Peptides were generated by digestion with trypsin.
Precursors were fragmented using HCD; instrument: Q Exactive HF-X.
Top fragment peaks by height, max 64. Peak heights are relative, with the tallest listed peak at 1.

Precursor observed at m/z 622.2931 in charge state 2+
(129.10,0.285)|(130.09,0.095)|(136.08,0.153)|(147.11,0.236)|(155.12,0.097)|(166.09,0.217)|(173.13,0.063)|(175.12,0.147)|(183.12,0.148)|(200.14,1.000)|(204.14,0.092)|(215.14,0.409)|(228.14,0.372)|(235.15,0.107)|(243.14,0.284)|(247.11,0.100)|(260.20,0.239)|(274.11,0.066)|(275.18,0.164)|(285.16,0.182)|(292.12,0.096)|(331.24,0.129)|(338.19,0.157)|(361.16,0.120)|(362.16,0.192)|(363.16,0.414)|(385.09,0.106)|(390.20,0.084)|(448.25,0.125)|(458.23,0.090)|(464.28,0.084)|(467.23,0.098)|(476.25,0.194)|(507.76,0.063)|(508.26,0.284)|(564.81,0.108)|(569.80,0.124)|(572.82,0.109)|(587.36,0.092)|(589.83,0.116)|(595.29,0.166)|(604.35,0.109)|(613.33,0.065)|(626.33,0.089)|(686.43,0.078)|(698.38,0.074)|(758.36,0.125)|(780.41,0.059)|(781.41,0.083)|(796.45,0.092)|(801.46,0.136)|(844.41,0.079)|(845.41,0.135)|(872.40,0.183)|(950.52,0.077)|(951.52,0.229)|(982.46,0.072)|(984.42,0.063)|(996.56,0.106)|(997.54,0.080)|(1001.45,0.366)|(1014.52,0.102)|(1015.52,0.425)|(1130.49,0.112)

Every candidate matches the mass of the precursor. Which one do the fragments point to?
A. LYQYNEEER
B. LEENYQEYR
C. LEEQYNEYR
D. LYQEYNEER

B.

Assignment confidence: high
Fragment ions:
175.12,y1
338.19,y2
467.23,y3
595.29,y4
758.36,y5
872.40,y6
1001.45,y7
1130.49,y8
243.14,b2
984.42,y7-NH3
215.14,a2
136.08,imm. Y
Looks chimeric with: NIGIM[Oxidation]AHVDAGK, charge 2, m/z 621.33; its peaks: y1 147.11, y2 204.14, b2 228.14, y3 275.18, b3 285.16, y4 390.20, y6 626.33, y8 844.41, y10 1014.52